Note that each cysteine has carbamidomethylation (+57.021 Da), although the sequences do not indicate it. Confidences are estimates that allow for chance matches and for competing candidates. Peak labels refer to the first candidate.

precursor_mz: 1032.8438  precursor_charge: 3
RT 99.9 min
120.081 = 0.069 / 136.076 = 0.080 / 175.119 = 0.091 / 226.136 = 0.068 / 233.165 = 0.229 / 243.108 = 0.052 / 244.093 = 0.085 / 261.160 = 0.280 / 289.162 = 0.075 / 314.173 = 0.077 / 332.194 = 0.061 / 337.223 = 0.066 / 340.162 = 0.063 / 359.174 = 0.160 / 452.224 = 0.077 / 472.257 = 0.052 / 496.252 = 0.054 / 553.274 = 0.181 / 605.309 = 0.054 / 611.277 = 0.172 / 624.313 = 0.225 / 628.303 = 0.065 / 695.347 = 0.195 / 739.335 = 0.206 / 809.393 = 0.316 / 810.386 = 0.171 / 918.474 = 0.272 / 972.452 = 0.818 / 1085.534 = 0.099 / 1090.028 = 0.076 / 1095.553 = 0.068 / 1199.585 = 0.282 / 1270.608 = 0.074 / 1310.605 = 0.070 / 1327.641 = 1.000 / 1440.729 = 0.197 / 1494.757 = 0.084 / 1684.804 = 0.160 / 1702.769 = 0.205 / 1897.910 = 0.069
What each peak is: [(175.119, "y1"), (289.162, "y2"), (452.224, "y3"), (553.274, "y4"), (624.313, "y5"), (695.347, "y6"), (809.393, "y7"), (972.452, "y8"), (1085.534, "y9"), (1199.585, "y10"), (1270.608, "y11"), (1327.641, "y12"), (1440.729, "y13"), (1090.028, "y21++"), (261.160, "b2"), (918.474, "b8"), (1310.605, "y12-NH3"), (233.165, "a2"), (243.108, "NAG internal"), (244.093, "DQ internal"), (314.173, "IAE internal"), (340.162, "PNAG internal"), (496.252, "PNAGGV internal"), (120.081, "Imm-F"), (136.076, "Imm-Y")]
Candidate: LFIAETGWPNAGGVDQIGANIYNAATYNR - 99%
PTMs: none; Elemental formula: C139H206N38O43; Monoisotopic mass: 3095.5101 Da; Precursor error: -0.2 ppm; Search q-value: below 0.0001; Order taken from the database: L1-F2, I3-W8, P9-Q16

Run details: The specimen is from Solanum lycopersicum. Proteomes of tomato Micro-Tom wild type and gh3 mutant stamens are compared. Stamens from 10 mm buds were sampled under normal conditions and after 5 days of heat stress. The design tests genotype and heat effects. The sample: strain: Micro-Tom; material: stamens from 10 mm floral buds. Enzyme: trypsin. The mass spectrometer used for acquisition was Q Exactive.